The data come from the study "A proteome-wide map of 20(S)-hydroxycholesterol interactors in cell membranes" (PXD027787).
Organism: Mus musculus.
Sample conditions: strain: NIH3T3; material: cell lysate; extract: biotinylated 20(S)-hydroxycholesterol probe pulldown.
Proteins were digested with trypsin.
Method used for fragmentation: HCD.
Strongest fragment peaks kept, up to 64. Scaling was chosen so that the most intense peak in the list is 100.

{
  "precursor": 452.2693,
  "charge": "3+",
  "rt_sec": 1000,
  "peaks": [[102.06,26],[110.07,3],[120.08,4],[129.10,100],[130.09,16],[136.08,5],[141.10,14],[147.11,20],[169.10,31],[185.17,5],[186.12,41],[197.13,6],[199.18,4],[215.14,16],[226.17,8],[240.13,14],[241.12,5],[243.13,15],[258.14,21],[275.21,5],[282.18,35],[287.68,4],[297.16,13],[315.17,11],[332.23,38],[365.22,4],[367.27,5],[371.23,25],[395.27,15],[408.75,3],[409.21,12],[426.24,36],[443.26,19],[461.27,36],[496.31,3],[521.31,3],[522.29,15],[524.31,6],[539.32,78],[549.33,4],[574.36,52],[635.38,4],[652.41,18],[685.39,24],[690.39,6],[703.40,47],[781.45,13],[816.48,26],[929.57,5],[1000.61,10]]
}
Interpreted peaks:
- y1 +K, 147.11
- y2 +K, 275.21
- y3 +G, 332.23
- y4 +E, 461.27
- y5 +L, 574.36
- y5++, 287.68
- y6 +E, 703.40
- y7 +L, 816.48
- y7++, 408.75
- y8 +L, 929.57
- y9 +A, 1000.61
- y10++ +P, 549.33
- b2 +KE, 258.14
- b4 +PA, 426.24
- b5 +L, 539.32
- b6 +L, 652.41
- b7 +E, 781.45
- y1-H2O, 129.10
- y1-NH3, 130.09
- y4-H2O, 443.26
- y6-H2O, 685.39
- b2-H2O, 240.13
- b2-NH3, 241.12
- b3-H2O++, 169.10
- b4-NH3, 409.21
- b5-H2O, 521.31
- b5-NH3, 522.29
- b6-NH3, 635.38
- int GK, 186.12
- int LE-CO, 215.14
- int LE, 243.13
- int PAL, 282.18
- int EGK-H2O, 297.16
- int EGK, 315.17
- int PALL, 395.27
- int PALLE, 524.31
- imm. E, 102.06
Match: KEPALLELEGKK - 99%
PTMs: none
Molecular formula: C61H107N15O19
Calculated monoisotopic mass: 1353.7868 Da
Matched intensity: 90%
Bond coverage: 10 of 11
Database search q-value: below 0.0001
Residues the ladder does not order: K1-E2